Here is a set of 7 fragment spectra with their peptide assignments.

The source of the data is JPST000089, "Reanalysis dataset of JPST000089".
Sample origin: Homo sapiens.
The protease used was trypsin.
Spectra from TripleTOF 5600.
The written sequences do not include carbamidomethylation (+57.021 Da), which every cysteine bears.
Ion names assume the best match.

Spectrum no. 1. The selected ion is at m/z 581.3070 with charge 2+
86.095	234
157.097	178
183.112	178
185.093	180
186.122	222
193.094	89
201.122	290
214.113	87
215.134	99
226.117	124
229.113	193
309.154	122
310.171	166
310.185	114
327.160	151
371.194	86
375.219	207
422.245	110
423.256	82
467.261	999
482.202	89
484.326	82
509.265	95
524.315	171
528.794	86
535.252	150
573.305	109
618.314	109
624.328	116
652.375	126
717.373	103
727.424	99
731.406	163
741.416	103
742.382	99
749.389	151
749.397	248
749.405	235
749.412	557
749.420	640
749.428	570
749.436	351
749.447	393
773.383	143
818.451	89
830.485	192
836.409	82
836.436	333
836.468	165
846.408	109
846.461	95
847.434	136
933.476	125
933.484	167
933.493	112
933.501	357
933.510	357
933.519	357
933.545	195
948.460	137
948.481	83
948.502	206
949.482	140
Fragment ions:
310.171 y2 +YK
423.256 y3 +I
524.315 y4 +T
652.375 y5 +Q
749.420 y6 +P
375.219 y6^2+
836.436 y7 +S
933.501 y8 +P
467.261 y8^2+
731.406 y6-H2O
818.451 y7-H2O
201.122 a2
86.095 immonium L/I
Candidate: LDPSPQTIYK - 0.99

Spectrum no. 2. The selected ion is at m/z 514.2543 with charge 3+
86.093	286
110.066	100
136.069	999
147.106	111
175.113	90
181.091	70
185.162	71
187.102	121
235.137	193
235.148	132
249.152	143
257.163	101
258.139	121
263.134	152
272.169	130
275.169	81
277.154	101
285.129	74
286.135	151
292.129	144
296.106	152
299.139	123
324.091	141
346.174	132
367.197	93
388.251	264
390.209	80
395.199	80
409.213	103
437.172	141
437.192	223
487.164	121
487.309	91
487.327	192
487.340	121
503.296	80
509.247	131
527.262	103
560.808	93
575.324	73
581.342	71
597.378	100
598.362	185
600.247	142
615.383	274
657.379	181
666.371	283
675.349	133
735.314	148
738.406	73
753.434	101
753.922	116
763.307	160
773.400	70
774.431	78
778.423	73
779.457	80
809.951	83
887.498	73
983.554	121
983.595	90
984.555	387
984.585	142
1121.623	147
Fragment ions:
275.169 y2 +QK
388.251 y3 +L
487.327 y4 +V
615.383 y5 +Q
277.154 b2 +LY
437.192 b3 +C
600.247 b4 +Y
763.307 b5 +Y
598.362 y5-NH3
735.314 a5
Candidate: LYCYYYQVLQK - 0.99

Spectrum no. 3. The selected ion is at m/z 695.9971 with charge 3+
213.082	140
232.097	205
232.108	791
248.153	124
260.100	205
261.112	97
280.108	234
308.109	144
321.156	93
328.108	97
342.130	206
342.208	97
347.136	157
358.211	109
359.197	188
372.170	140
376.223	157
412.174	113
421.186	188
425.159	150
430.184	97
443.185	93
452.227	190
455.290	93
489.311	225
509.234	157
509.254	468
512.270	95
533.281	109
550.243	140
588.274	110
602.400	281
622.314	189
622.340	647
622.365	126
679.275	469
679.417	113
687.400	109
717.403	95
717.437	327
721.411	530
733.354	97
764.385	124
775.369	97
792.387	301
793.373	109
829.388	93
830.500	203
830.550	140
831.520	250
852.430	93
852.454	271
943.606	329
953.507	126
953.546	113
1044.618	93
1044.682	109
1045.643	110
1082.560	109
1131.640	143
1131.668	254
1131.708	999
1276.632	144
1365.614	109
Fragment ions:
452.227 y3 +NYR
509.254 y4 +G
622.340 y5 +I
721.411 y6 +V
852.430 y7 +M
953.507 y8 +T
1082.560 y9 +E
308.109 b2 +CF
421.186 b3 +I
550.243 b4 +E
679.275 b5 +E
321.156 y2-NH3
1276.632 y11-H2O
280.108 a2
Candidate: CFIEEIPDETMVIGNYR - 0.99

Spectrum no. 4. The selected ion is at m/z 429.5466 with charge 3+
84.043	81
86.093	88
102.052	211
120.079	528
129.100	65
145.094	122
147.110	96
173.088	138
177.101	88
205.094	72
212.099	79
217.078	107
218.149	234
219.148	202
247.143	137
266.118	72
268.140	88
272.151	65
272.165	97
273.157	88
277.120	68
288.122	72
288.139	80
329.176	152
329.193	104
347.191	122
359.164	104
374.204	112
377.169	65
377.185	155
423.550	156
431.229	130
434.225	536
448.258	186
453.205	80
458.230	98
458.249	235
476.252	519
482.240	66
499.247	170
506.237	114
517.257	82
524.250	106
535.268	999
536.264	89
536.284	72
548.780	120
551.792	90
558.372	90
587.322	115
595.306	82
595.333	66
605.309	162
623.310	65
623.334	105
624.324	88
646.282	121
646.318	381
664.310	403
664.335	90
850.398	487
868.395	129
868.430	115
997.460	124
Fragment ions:
218.149 y2 +AK
347.191 y3 +E
434.225 y4 +S
535.268 y5 +T
268.140 y5^2+
664.310 y6 +E
868.395 y8 +GF
272.165 b3 +TAV
476.252 b5 +FG
623.310 b6 +F
329.176 y3-H2O
517.257 y5-H2O
850.398 y8-H2O
997.460 y9-H2O
605.309 b6-H2O
145.094 a2
423.550 p-H2O^3+
177.101 internal FG-CO
205.094 internal FG
219.148 internal VF-CO
247.143 internal VF
277.120 internal FE
84.043 immonium E-H2O
120.079 immonium F
Candidate: TAVFGFETSEAK - 0.99

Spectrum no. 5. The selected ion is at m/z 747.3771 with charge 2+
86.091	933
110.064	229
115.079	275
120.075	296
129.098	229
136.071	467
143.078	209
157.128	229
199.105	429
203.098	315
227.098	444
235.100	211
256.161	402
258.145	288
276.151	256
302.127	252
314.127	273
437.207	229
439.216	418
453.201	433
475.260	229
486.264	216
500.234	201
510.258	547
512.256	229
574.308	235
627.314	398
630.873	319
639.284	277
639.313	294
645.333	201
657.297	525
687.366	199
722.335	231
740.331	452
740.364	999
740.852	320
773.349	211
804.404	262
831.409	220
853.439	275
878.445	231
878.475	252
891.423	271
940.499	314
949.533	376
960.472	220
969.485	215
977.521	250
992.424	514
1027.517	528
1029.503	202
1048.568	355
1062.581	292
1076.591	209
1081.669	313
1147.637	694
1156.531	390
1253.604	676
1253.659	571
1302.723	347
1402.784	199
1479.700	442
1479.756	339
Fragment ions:
510.258 y4
740.364 y6 +VM
258.145 b2 +KE
853.439 b8
Candidate: KEAPDNVVMFSEK - 0.90

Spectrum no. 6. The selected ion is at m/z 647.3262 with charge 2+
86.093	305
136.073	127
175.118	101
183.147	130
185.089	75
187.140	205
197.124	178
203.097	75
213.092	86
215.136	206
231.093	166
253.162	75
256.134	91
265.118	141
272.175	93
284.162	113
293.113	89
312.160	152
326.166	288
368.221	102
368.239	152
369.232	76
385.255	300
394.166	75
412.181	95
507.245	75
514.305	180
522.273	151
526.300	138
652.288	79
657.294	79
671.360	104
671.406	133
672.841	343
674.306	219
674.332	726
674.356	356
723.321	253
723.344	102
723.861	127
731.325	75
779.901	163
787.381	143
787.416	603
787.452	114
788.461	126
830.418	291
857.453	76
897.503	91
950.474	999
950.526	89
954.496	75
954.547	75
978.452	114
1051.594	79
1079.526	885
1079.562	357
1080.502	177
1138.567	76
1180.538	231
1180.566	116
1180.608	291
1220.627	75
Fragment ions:
175.118 y1 +R
385.255 y3 +PL
514.305 y4 +E
674.332 y5 +C
787.416 y6 +L
950.474 y7 +Y
1079.526 y8 +E
1180.566 y9 +T
215.136 b2 +IT
507.245 b4 +EY
657.294 y5-NH3
326.166 b3-H2O
187.140 a2
265.118 internal EY-CO
293.113 internal EY
Candidate: ITEYLCEPLR - 0.99

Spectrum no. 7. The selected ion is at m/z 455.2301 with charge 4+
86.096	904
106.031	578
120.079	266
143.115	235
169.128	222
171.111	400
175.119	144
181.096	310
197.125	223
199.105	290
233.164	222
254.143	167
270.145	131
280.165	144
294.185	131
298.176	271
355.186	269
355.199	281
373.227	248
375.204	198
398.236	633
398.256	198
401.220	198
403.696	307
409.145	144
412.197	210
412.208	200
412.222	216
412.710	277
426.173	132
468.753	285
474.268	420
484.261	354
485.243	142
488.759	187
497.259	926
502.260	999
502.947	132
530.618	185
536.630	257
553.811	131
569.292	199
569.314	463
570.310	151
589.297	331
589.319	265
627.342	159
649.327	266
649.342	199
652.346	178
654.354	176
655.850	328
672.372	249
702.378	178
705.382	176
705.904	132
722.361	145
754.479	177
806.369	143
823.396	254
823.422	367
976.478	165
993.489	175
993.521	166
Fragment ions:
175.119 y1 +R
375.204 y3 +EA
474.268 y4 +V
722.361 y6 +M[+15.9949]T
823.396 y7 +T
412.208 y7^2+
171.111 b2 +LG
398.256 b4 +RA
806.369 y7-NH3
403.696 y7-NH3^2+
143.115 a2
86.096 immonium L/I
Candidate: LGRAWGQEPTM[+15.9949]TVEAR - 0.90